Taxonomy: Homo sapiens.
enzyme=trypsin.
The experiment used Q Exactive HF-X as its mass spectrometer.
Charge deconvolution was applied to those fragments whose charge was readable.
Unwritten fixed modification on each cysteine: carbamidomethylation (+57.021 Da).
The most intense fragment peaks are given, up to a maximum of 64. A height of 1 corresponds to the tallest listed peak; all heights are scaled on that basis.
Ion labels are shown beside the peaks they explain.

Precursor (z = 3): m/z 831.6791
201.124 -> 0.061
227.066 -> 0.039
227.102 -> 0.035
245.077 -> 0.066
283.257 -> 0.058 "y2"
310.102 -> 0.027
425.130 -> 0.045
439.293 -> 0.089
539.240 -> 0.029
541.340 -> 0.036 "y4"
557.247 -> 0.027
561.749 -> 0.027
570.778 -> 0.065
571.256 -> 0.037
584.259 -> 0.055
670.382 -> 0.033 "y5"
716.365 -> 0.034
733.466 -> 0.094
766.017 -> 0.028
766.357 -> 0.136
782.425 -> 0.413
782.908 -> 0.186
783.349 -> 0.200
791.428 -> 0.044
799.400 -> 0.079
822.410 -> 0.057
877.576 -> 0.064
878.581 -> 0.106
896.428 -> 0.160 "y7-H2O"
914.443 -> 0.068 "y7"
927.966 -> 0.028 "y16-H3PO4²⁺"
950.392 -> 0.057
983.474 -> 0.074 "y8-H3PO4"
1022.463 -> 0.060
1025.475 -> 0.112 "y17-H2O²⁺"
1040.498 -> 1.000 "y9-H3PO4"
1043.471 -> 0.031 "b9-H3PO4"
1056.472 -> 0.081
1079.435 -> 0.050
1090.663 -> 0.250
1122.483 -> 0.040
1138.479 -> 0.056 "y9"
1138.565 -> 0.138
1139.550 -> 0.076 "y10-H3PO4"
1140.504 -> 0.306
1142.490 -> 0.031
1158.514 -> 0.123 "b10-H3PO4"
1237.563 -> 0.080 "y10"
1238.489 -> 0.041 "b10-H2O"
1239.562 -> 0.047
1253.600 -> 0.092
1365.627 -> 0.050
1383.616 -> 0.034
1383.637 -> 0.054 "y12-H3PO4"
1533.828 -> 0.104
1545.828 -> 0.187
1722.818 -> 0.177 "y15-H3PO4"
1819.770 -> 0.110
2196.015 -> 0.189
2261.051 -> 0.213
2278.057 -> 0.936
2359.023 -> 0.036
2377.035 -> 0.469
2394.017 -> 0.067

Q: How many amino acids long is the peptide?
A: Number of residues: 20.

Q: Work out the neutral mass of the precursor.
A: Take the m/z, subtract 1.00728, multiply what remains by 3, and you get 2492.015 Da.

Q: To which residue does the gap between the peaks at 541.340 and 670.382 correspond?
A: The gap is 129.042, which matches glutamate (E), residue mass 129.043.

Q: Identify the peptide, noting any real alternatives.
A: ES[Phospho]EDK[Label:2H(4)]PEIEDVGS[Phospho]DEEEEK[Label:2H(4)]K[Label:2H(4)]
Confidence in the match: firm, 99%

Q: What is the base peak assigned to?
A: What appears at m/z 1040.498 is y9-H3PO4, namely the last 9 residues (GSDEEEEKK), charge 1+ after loss of phosphoric acid.

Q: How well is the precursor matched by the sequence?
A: From the calculated m/z, 831.6792, an error of -0.1 ppm follows.

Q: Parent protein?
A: Heat shock protein HSP 90-alpha (HSP90AA1, P07900), residues 251 to 270.